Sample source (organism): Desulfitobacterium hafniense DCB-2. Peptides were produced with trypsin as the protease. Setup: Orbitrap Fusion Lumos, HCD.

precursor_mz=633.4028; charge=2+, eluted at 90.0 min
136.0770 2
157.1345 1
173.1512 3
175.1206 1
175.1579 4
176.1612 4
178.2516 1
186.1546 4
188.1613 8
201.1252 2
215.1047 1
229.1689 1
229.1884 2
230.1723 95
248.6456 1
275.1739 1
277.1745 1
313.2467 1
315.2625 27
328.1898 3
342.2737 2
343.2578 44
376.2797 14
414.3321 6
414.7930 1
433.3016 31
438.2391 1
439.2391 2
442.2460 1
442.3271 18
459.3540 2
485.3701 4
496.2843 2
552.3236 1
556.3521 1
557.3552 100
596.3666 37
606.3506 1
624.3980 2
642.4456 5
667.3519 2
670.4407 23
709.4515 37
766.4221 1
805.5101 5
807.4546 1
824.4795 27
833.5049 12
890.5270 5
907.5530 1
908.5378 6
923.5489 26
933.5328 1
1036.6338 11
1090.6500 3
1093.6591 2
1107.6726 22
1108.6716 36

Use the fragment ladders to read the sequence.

The 2+ precursor at m/z 633.4028 corresponds to a neutral mass of 1264.791 Da.

y ladder, read from the C-terminal end, beginning with water plus a proton (19.018):
y1 376.2797: +357.2619 = K(+229.16)
y2 433.3016: +57.0219 = G
y3 596.3666: +163.0650 = Y
y4 709.4515: +113.0849 = L/I
y5 824.4795: +115.0280 = D
y6 923.5489: +99.0694 = V
Intact peptide (MH+) less the final y ion: 342.25 = L/I with the terminal +229.16

b ladder, starting at 1.007 for a proton, read from the N-terminus:
b1 343.2578: +342.2505 = L/I with the terminal +229.16
b2 442.3271: +99.0693 = V
b3 557.3552: +115.0281 = D
b4 670.4407: +113.0855 = L/I
b5 833.5049: +163.0642 = Y
b6 890.5270: +57.0221 = G
Gap from the last b ion to MH+ - H2O: 357.26 = K(+229.16)

For the matched peptide, [TMT6plex]-LVDIYGK[TMT6plex], the calculated mass is 1264.780 Da. Telling L from I takes more than these masses.

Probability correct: 99%
Peak annotations:
* 557.36 = b3
* 230.17 = cleaved tag
* 343.26 = b1
* 596.37 = y3
* 709.45 = y4
* 433.30 = y2
* 315.26 = a1
* 824.48 = y5
* 923.55 = y6
* 670.44 = b4
* 442.33 = b2
* 376.28 = y1
* 833.50 = b5
* 414.33 = a2
* 642.45 = a4
* 890.53 = b6
* 805.51 = a5
* 328.19 = VDI internal
* 136.08 = immonium Y
* 624.40 = precursor-18^2
* 215.10 = VD internal
* 807.45 = y5-17